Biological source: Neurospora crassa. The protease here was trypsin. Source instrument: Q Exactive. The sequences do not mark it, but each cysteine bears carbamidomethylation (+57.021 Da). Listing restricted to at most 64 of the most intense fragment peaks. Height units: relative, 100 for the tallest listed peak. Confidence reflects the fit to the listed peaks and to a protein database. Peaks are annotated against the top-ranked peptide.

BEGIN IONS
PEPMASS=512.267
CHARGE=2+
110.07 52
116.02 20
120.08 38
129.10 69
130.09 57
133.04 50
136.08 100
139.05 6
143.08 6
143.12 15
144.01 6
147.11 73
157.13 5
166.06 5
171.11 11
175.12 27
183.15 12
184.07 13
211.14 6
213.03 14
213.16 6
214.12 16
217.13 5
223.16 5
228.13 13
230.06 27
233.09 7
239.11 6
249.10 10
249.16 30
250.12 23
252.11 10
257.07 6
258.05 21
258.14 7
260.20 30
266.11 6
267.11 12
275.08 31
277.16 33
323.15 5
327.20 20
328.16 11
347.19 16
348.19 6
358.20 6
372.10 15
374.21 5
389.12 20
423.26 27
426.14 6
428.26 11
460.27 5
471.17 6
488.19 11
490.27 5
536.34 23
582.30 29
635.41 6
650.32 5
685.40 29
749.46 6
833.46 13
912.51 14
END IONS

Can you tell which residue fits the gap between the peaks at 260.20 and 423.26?
Delta = 163.06; match: tyrosine (Y) (residue mass 163.06).

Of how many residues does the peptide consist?
Length: 8 residues.

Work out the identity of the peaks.
- y1-H2O, 129.10
- y1-NH3, 130.09
- a1, 133.04
- Y immonium, 136.08
- y1, 147.11
- int VL, 213.16
- int NV, 214.12
- int LY-CO, 249.16
- b2-H2O, 257.07
- b2-NH3, 258.05
- y2, 260.20
- b2, 275.08
- int LY, 277.16
- int NVL, 327.20
- int NNV, 328.16
- b3-NH3, 372.10
- b3, 389.12
- y3, 423.26
- b4-NH3, 471.17
- b4, 488.19
- int NVLY, 490.27
- y4, 536.34
- y5, 635.41
- y6, 749.46

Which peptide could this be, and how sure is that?
CNNVLYIK 99%